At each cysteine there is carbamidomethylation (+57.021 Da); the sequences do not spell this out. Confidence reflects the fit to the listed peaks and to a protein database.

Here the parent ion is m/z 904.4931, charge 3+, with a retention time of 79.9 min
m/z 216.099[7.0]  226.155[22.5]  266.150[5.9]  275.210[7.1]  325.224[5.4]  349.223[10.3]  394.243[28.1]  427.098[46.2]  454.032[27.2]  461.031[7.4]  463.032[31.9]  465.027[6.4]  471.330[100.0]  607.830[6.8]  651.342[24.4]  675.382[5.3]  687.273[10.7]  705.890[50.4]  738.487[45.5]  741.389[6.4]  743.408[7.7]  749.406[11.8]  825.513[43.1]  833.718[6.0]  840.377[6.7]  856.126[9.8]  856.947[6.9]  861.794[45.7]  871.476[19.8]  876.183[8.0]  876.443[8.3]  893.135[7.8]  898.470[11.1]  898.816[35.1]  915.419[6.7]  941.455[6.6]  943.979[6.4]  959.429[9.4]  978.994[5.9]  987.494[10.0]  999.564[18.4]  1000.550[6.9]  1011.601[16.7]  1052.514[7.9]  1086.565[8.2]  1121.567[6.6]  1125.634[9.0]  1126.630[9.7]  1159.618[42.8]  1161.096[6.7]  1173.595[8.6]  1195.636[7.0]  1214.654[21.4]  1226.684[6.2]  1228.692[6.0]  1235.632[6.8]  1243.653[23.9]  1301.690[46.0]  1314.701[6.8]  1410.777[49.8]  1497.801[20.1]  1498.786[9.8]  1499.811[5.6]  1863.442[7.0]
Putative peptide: KPPAPPSPVQSQSPSTNWSPAVPVKK
ID confidence: 99%
Elemental formula: C123H195N33O36 | Monoisotopic mass: 2710.4442 Da | Precursor error: +4.9 ppm | Backbone bonds with an ion: 14 of 25 | Protein match: Serine/arginine repetitive matrix protein 1 (SRRM1, Q8IYB3) | Location: 763-788 | Residues whose order the peaks leave open: P3-A4, P5-S7, P8-Q10, S11-Q12, P14-S15, P20-V22, P23-V24
Matched peaks: internal QS = 216.099; b2 = 226.155; internal PPA = 266.150; y2 = 275.210; internal PVK = 325.224; b4 = 394.243; y4 = 471.330; b12++ = 607.830; b13++ = 651.342; b7 = 675.382; y13++ = 705.890; y7 = 738.487; y14++ = 749.406; y8 = 825.513; y16++ = 856.947; y25+++ = 861.794; prec-H2O+++ = 898.470; prec-NH3+++ = 898.816; b18++ = 943.979; b19-NH3++ = 978.994; b19++ = 987.494; b10 = 999.564; y9 = 1011.601; y10 = 1125.634; y10 isotope = 1126.630; y22++ = 1159.618; b23-NH3++ = 1161.096; b12 = 1214.654; y11 = 1226.684; y24++ = 1243.653; b13 = 1301.690; y13 = 1410.777; y14 = 1497.801

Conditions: Organism of origin: Homo sapiens. Sample conditions: strain: HEK293T; material: cells. The peptides result from digestion with trypsin. Peptides were fragmented with HCD.